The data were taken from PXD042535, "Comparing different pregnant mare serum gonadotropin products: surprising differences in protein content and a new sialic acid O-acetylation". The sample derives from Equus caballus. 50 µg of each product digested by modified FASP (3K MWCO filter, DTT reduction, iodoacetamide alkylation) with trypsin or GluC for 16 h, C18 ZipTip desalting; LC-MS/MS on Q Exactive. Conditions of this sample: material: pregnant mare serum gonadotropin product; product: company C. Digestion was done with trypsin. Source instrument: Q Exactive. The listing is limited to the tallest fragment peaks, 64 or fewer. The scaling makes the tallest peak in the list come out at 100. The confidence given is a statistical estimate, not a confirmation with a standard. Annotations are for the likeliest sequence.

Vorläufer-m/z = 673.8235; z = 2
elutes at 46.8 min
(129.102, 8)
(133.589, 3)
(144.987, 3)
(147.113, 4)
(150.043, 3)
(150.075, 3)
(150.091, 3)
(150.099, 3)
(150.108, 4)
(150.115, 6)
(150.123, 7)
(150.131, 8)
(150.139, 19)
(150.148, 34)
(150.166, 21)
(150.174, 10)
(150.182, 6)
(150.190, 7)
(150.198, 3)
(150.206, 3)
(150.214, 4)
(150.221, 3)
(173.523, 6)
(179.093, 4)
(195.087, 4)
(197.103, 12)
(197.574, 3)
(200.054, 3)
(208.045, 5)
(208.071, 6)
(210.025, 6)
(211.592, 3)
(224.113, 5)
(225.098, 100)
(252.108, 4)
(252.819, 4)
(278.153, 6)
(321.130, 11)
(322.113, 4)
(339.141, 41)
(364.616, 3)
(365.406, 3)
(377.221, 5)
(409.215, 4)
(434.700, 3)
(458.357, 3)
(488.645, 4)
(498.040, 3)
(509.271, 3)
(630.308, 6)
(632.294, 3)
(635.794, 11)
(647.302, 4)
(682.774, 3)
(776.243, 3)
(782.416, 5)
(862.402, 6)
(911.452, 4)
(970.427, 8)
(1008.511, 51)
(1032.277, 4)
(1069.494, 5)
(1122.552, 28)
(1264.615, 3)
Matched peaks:
147.11 y1 +K
278.15 y2 +M
377.22 y3 +V
782.42 y6 +YLE
911.45 y7 +E
1008.51 y8 +P
1122.55 y9 +N
630.31 y10++ +H
225.10 b2 +SH
339.14 b3 +N
970.43 b8
1069.49 b9 +V
129.10 y1-H2O
321.13 b3-H2O
322.11 b3-NH3
197.10 a2
224.11 internal HN-CO
252.11 internal HN
632.29 internal PEYLE
Leading candidate: SHNPEYLEVMK
Match confidence: 0.99
Theoretical neutral mass: 1345.6336 Da; Mass error: -0.9 ppm; Matched intensity: 55%; Bond coverage: 8 of 10; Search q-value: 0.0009; From protein: Lipocalin/cytosolic fatty-acid binding domain-containing protein (LOC100050100, A0A9L0RPN5); Specificity: one end was not made by the enzyme